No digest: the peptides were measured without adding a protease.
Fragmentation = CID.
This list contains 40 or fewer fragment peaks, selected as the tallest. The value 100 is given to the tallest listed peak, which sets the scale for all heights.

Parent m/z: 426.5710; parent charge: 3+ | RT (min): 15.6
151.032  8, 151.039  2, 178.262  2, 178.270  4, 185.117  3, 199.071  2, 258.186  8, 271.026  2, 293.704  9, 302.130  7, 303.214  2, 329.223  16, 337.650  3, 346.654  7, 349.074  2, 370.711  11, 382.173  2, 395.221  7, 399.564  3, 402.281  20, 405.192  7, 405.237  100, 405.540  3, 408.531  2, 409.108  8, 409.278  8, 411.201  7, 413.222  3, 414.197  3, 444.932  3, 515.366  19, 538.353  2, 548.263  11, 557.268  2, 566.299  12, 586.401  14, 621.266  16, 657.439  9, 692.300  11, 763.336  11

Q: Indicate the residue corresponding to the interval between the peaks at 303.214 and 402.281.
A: The separation is 99.067, consistent with valine (V) at residue mass 99.068.

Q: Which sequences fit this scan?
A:
#1 RTM(ox)SEAALVRK 0.99

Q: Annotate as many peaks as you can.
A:
y(4)(2+) 258.186
y(5)(2+) 293.704
b(5)-H2O(2+) 302.130
y(2) 303.214
y(6)(2+) 329.223
b(6)-H2O(2+) 337.650
b(6)(2+) 346.654
b(7)(2+) 382.173
y(3) 402.281
b(3) 405.192
precursor-CH4SO(3+) 405.237
y(4) 515.366
b(5)-CH4SO 557.268
b(10)(2+) 566.299
y(5) 586.401
b(5) 621.266
y(6) 657.439
b(6) 692.300
b(7) 763.336

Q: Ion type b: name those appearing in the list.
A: b3, b5, b6, b7 and b10.

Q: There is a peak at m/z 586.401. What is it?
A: m/z 586.401 is y(5): the last 5 residues (ALVRK), charge 1+.